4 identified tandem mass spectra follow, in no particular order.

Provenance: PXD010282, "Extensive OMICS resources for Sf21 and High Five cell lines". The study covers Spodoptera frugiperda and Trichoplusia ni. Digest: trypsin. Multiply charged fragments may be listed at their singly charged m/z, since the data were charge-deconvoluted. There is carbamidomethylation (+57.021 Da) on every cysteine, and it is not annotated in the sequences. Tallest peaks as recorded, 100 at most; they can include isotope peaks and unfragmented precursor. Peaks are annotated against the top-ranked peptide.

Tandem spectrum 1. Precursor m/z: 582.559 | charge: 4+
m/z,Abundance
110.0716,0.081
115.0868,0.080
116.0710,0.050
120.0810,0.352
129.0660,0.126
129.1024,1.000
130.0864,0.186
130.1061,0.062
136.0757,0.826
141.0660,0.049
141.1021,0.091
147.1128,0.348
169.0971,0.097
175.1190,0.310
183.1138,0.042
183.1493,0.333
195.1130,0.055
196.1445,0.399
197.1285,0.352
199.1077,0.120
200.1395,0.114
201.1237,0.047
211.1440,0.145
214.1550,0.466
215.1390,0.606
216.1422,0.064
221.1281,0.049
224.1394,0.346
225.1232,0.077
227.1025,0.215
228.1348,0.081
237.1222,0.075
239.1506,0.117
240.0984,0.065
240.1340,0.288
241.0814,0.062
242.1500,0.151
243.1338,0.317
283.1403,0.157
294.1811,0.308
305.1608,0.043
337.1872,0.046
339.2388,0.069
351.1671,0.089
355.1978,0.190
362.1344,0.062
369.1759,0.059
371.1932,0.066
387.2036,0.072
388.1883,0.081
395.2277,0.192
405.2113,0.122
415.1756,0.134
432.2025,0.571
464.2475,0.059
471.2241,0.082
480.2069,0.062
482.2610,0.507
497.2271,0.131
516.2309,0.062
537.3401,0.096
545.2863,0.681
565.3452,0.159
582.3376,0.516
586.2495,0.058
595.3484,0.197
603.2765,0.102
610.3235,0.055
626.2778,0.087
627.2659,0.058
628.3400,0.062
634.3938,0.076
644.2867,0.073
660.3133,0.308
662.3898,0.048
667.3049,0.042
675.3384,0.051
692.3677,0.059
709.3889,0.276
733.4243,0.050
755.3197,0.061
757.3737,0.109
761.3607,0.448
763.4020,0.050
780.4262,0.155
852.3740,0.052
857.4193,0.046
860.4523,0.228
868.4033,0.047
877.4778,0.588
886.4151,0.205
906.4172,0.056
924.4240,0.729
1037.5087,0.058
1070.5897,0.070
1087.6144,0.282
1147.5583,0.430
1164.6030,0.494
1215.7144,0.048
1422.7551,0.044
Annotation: {"147.1128": "y1+", "294.1811": "y2+", "395.2277": "y3+", "482.2610": "y4+", "595.3484": "y5+", "709.3889": "y6+", "355.1978": "y6++", "780.4262": "y7+", "877.4778": "y8+", "1087.6144": "y10+", "1215.7144": "y11+", "243.1338": "b2+", "371.1932": "b3+", "757.3737": "b6+", "886.4151": "b7+", "129.1024": "y1-H2O+", "130.0864": "y1-NH3+", "464.2475": "y4-H2O+", "692.3677": "y6-NH3+", "763.4020": "y7-NH3+", "860.4523": "y8-NH3+", "1070.5897": "y10-NH3+", "225.1232": "b2-H2O+", "868.4033": "b7-H2O+", "215.1390": "a2+", "283.1403": "internal PAN", "339.2388": "internal KPL", "516.2309": "internal KEEE", "662.3898": "internal PEKPLP", "120.0810": "Imm-F", "130.1061": "y1-H2O+ M+1", "216.1422": "a2+ M+1"}
Rank 1: LEQKEEEPEKPLPANLSTFK
ID confidence: 99%
Precursor neutral mass: 2326.207 Da

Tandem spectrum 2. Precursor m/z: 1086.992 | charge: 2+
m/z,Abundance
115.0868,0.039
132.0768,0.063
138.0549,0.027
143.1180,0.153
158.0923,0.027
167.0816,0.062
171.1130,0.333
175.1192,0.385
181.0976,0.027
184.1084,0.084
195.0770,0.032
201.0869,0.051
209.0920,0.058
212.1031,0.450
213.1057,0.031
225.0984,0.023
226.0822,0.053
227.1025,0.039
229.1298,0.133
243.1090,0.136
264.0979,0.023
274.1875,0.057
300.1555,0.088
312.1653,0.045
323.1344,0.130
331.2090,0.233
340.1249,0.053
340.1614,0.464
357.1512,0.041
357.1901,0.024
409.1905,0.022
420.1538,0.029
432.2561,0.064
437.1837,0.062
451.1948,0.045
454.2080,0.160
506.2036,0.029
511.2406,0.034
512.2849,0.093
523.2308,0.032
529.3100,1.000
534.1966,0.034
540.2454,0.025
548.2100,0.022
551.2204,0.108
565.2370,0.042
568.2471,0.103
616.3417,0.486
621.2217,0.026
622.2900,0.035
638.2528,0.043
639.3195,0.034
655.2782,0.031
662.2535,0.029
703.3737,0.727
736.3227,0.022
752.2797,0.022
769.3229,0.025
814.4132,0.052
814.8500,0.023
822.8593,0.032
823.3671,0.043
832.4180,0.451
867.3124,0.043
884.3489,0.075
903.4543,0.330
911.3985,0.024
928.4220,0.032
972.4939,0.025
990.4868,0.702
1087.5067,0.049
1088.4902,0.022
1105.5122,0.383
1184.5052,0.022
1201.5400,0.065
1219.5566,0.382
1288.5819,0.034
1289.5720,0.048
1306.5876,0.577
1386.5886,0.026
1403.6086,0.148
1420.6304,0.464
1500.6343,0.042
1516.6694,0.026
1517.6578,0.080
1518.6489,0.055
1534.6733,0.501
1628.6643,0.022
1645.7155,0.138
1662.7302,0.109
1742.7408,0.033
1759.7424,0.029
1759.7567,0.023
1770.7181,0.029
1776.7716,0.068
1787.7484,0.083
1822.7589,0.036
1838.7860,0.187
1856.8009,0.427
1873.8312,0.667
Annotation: {"175.1192": "y1+", "274.1875": "y2+", "331.2090": "y3+", "432.2561": "y4+", "529.3100": "y5+", "616.3417": "y6+", "703.3737": "y7+", "832.4180": "y8+", "903.4543": "y9+", "990.4868": "y10+", "1105.5122": "y11+", "1219.5566": "y12+", "1306.5876": "y13+", "1420.6304": "y14+", "1534.6733": "y15+", "1662.7302": "y16+", "1776.7716": "y17+", "1873.8312": "y18+", "171.1130": "b2+", "300.1555": "b3+", "158.0923": "y1-NH3+", "512.2849": "y5-NH3+", "814.4132": "y8-H2O+", "1201.5400": "y12-H2O+", "1288.5819": "y13-H2O+", "1289.5720": "y13-NH3+", "1403.6086": "y14-NH3+", "1516.6694": "y15-H2O+", "1517.6578": "y15-NH3+", "1645.7155": "y16-NH3+", "822.8593": "y16-H2O++", "1759.7424": "y17-NH3+", "1856.8009": "y18-NH3+", "736.3227": "b7-NH3+", "143.1180": "a2+", "184.1084": "internal PN-CO", "201.0869": "internal AE", "209.0920": "internal EP-H2O", "212.1031": "internal PN", "227.1025": "internal EP", "243.1090": "internal NQ", "340.1614": "internal PNQ", "357.1512": "internal NQN", "454.2080": "internal PNQN", "568.2471": "internal PNQNN", "655.2782": "internal PNQNNS", "213.1057": "internal PN M+1", "823.3671": "y16-H2O++ M+1", "1518.6489": "y15-NH3+ M+1"}
Rank 1: VAEPNQNNSNDSAESSPTGVR
ID confidence: 99%
Precursor neutral mass: 2171.969 Da

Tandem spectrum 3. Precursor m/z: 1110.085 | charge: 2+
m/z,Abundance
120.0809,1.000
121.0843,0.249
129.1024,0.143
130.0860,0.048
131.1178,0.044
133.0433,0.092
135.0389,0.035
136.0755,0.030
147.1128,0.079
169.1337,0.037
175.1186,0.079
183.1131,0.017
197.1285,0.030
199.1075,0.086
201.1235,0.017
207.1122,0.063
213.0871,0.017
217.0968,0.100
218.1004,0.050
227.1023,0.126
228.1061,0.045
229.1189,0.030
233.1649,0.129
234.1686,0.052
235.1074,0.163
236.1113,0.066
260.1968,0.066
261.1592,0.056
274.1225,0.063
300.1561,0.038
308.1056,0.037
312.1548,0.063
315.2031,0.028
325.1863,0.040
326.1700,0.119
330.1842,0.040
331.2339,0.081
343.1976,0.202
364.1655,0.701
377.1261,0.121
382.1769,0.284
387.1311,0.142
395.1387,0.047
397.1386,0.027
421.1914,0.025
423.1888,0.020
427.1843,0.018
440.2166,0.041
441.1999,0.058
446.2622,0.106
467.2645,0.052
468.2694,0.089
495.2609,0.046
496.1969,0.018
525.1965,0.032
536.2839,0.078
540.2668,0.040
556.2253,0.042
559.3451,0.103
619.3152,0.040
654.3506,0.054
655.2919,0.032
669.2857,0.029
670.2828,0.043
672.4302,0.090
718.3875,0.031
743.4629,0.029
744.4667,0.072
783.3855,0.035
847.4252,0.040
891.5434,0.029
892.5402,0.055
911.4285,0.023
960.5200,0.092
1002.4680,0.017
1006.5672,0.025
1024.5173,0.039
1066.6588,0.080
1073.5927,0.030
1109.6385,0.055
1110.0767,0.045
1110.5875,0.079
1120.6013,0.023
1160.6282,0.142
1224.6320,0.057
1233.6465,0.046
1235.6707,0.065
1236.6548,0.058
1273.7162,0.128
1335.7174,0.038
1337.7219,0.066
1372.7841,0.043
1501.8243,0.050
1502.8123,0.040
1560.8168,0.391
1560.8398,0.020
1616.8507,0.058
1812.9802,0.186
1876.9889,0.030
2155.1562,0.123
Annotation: {"175.1186": "y1+", "536.2839": "y4+", "911.4285": "y7+", "1024.5173": "y8+", "1224.6320": "y10+", "1337.7219": "y11+", "1876.9889": "y16+", "343.1976": "b3+", "654.3506": "b6+", "783.3855": "b7+", "718.3875": "y6-CH4SO+", "960.5200": "y8-CH4SO+", "1160.6282": "y10-CH4SO+", "1273.7162": "y11-CH4SO+", "1372.7841": "y12-CH4SO+", "1501.8243": "y13-CH4SO+", "1616.8507": "y14-CH4SO+", "1812.9802": "y16-CH4SO+", "325.1863": "b3-H2O+", "326.1700": "b3-NH3+", "315.2031": "a3+", "136.0755": "Imm-Y"}
Rank 1: KVDPVDEVLSLLEVM[+15.9949]PYTR
ID confidence: 90%
Precursor neutral mass: 2218.155 Da

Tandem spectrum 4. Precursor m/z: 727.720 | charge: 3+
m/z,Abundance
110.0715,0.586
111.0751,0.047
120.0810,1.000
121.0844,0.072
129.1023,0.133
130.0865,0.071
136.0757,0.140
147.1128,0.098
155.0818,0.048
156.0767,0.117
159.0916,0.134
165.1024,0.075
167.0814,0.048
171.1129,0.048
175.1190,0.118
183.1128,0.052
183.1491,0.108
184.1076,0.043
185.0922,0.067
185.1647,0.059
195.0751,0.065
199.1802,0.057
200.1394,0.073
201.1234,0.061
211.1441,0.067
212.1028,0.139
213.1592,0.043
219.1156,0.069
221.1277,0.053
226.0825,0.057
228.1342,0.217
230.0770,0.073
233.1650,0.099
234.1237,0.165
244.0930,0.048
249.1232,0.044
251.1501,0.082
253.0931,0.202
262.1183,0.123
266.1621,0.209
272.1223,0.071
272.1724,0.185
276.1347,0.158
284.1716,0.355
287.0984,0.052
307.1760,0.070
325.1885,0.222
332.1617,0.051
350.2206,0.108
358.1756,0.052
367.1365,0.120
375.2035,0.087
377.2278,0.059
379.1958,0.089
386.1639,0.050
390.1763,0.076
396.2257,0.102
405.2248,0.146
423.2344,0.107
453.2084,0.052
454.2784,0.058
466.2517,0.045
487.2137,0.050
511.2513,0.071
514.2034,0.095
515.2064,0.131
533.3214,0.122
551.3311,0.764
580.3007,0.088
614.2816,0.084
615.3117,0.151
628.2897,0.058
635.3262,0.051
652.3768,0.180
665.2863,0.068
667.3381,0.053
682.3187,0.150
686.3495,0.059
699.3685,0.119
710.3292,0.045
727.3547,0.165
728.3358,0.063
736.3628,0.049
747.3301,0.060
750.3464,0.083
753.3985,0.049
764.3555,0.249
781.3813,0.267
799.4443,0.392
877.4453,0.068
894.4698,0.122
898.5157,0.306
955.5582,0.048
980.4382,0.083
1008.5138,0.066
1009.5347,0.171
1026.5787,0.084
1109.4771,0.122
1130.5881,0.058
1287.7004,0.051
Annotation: {"147.1128": "y1+", "284.1716": "y2+", "454.2784": "y4+", "551.3311": "y5+", "652.3768": "y6+", "799.4443": "y7+", "898.5157": "y8+", "1026.5787": "y9+", "1287.7004": "y11+", "212.1028": "b2+", "325.1885": "b3+", "396.2257": "b4+", "682.3187": "b7+", "781.3813": "b8+", "894.4698": "b9+", "1008.5138": "b10+", "129.1023": "y1-H2O+", "130.0865": "y1-NH3+", "266.1621": "y2-H2O+", "1009.5347": "y9-NH3+", "195.0751": "b2-NH3+", "307.1760": "b3-H2O+", "379.1958": "b4-NH3+", "665.2863": "b7-NH3+", "764.3555": "b8-NH3+", "877.4453": "b9-NH3+", "184.1076": "a2+", "155.0818": "internal PG", "171.1129": "internal GI", "183.1491": "internal PL-CO", "185.1647": "internal VI-CO", "200.1394": "internal IN-CO", "211.1441": "internal PL", "213.1592": "internal VI", "221.1277": "internal FT-CO", "228.1342": "internal IN", "230.0770": "internal ND", "234.1237": "internal NF-CO", "249.1232": "internal FT", "251.1501": "internal IH", "262.1183": "internal NF", "272.1223": "internal DGV", "276.1347": "internal FQ", "287.0984": "internal NDG", "375.2035": "internal INF", "390.1763": "internal NFQ", "405.2248": "internal PGIH", "511.2513": "internal PLAND", "110.0715": "Imm-H", "120.0810": "Imm-F", "111.0751": "Imm-H M+1", "121.0844": "Imm-F M+1"}
Rank 1: NPLANDGVINFQVFTPGIHK
ID confidence: 98%
Precursor neutral mass: 2180.138 Da